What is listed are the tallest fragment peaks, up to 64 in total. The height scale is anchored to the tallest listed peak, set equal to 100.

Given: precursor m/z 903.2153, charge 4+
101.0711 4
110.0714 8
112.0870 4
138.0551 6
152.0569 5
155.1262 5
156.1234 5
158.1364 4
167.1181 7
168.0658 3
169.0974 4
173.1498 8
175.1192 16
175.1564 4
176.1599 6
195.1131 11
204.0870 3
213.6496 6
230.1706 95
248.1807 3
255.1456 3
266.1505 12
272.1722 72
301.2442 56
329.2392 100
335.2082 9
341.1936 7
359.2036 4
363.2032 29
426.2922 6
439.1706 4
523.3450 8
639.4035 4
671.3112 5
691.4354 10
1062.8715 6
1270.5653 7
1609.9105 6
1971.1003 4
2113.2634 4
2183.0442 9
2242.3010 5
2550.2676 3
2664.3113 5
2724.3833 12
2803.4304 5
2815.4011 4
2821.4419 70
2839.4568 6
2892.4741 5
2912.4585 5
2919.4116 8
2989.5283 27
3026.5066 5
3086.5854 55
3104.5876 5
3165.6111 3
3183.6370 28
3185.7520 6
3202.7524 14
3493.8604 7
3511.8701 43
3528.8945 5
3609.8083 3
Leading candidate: [TMT6plex]-VPPPAPPSK[TMT6plex]PK[TMT6plex]EAEEGPTGASESQDS[Phospho]PR
Match probability: 85%
Close rivals: something unlisted, 15%
Mass error: -0.3 ppm
Explained intensity: 76%
Bond coverage: 9 of 27
Taxon: Homo sapiens
Order taken from the database: P4-A5, P6-E14, G16-D25
Identified fragments: Q immonium = 101.0711, R-NH3 immonium = 112.0870, internal PP-CO = 167.1181, internal PA = 169.0974, y1 = 175.1192, internal PP = 195.1131, cleaved tag = 230.1706, y2-NH3 = 255.1456, internal PPA = 266.1505, y2 = 272.1722, a1 = 301.2442, b1 = 329.2392, y3-H3PO4 = 341.1936, internal PPPA = 363.2032, b2 = 426.2922, y3 = 439.1706, b3 = 523.3450, internal PPSK[TMT6plex] = 639.4035, y6-H3PO4 = 671.3112, b5 = 691.4354, y13-H3PO4 = 1270.5653, b14 = 2113.2634, y19-H3PO4 = 2183.0442, b15 = 2242.3010, y22-H3PO4 = 2724.3833, y23-H3PO4 = 2821.4419, y24-H3PO4 = 2892.4741, y23 = 2919.4116, y25-H3PO4 = 2989.5283, y26-H3PO4 = 3086.5854, y27-H3PO4 = 3183.6370

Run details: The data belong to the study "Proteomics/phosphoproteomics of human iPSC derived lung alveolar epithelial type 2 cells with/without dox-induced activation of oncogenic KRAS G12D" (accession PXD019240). Sample origin: Homo sapiens. Experimental condition: strain: iPSC line with NKX2-1 GFP and SFTPC tdTomato reporters; material: iPSC-derived alveolar epithelial type 2 cells; genotype: doxycycline-inducible KRAS G12D in AAVS1; extract: phosphopeptide enrichment; tmt mix: doxycycline vs vehicle. Digestion was done with trypsin. The experiment used Q Exactive HF-X as its mass spectrometer. Peaks come from MaxQuant's processed lists, in which most multiply charged fragments are given as 1+.